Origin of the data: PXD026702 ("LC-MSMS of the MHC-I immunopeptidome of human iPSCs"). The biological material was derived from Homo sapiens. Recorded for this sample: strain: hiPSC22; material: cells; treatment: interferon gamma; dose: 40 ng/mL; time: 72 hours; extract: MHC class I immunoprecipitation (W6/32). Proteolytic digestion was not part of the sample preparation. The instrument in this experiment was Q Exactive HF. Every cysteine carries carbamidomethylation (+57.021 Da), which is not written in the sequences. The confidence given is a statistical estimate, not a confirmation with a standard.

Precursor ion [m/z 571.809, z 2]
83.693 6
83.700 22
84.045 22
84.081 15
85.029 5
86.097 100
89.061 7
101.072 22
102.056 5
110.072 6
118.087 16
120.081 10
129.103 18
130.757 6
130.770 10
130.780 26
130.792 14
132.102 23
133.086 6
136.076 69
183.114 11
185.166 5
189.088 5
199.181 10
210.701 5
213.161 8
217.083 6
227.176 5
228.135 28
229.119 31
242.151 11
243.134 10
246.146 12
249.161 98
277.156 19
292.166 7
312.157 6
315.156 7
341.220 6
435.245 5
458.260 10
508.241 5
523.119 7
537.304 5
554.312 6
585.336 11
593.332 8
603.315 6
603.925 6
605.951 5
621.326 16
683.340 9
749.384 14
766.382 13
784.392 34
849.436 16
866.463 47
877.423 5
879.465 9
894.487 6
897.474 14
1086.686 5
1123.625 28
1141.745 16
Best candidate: YIYKDTIQV, very strong
Modifications: none; Calculated mass: 1141.6019 Da; Cleavages seen: 5 of 8; Source protein: Metastasis-associated in colon cancer protein 1 (MACC1, Q6ZN28); Position in protein: 327-335; Organism: Homo sapiens; Precursor neutral mass: 1141.603 Da
Fragment assignments:
83.693 6 none
83.700 22 none
84.045 22 Imm-Q-NH3
84.081 15 Imm-K-NH3
85.029 5 none
86.097 100 Imm-L/I
89.061 7 none
101.072 22 Imm-Q
102.056 5 none
110.072 6 none
118.087 16 y1
120.081 10 none
129.103 18 none
130.757 6 none
130.770 10 none
130.780 26 none
130.792 14 none
132.102 23 none
133.086 6 none
136.076 69 Imm-Y
183.114 11 none
185.166 5 none
189.088 5 int(DT-CO)
199.181 10 none
210.701 5 none
213.161 8 none
217.083 6 int(DT)
227.176 5 none
228.135 28 y2-H2O
229.119 31 y2-NH3
242.151 11 int(IQ)
243.134 10 none
246.146 12 y2
249.161 98 a2
277.156 19 b2
292.166 7 int(YK)
312.157 6 none
315.156 7 none
341.220 6 y3-H2O
435.245 5 none
458.260 10 int(KDTI)
508.241 5 int(YKDT)
523.119 7 none
537.304 5 none
554.312 6 none
585.336 11 none
593.332 8 none
603.315 6 none
603.925 6 none
605.951 5 none
621.326 16 none
683.340 9 b5
749.384 14 none
766.382 13 b6-H2O
784.392 34 b6
849.436 16 y7-NH3
866.463 47 y7
877.423 5 none
879.465 9 b7-H2O
894.487 6 none
897.474 14 b7
1086.686 5 none
1123.625 28 none
1141.745 16 none